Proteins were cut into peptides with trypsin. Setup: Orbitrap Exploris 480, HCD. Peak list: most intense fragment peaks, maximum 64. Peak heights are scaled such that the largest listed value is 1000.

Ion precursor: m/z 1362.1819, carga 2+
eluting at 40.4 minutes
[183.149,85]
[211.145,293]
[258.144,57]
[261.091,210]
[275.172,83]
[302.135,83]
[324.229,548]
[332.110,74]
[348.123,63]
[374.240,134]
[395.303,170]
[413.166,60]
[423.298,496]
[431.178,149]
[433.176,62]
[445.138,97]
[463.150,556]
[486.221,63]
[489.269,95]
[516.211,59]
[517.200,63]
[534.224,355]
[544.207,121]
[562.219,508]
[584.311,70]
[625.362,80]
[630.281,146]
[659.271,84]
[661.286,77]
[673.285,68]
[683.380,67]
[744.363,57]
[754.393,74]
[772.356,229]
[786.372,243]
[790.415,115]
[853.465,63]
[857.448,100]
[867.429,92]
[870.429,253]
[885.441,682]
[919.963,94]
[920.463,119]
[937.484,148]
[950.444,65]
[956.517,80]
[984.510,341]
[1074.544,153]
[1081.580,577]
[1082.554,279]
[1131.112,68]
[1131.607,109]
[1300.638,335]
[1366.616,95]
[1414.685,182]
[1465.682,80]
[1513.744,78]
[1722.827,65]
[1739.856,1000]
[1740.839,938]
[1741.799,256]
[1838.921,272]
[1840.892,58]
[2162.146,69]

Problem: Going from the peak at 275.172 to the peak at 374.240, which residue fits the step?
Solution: The observed gap, 99.068, agrees with the residue mass of valine (V), 99.068.

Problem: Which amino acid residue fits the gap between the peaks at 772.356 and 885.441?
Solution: Observed 113.085, residue mass 113.084, matched to leucine or isoleucine (L/I).

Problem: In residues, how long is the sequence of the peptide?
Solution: Length: 24 residues.

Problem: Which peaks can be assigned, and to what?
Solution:
275.172  y2
374.240  y3
489.269  y4
790.415  y7
937.484  y8
1074.544  y9
1300.638  y11
1414.685  y12
1513.744  y13
1739.856  y15
870.429  y15^2
1838.921  y16
919.963  y16^2
2162.146  y19
1131.112  y20^2
261.091  b2
348.123  b3
463.150  b4
562.219  b5
659.271  b6
772.356  b7
885.441  b8
984.510  b9
258.144  y2-NH3
920.463  y8-NH3
1722.827  y15-NH3
445.138  b4-H2O
544.207  b5-H2O
867.429  b8-H2O
534.224  a5
744.363  a7
857.448  a8
956.517  a9
183.149  int(PL-CO)
211.145  int(PL)
302.135  int(SDV)
324.229  int(PLI)
332.110  int(ESD)
423.298  int(VPLI)
431.178  int(ESDV)
1131.607  y20^2+i

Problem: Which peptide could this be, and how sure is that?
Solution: MESDVPLIVPEVNPEHFGMLDVQK, high

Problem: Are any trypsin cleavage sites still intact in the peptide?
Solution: No.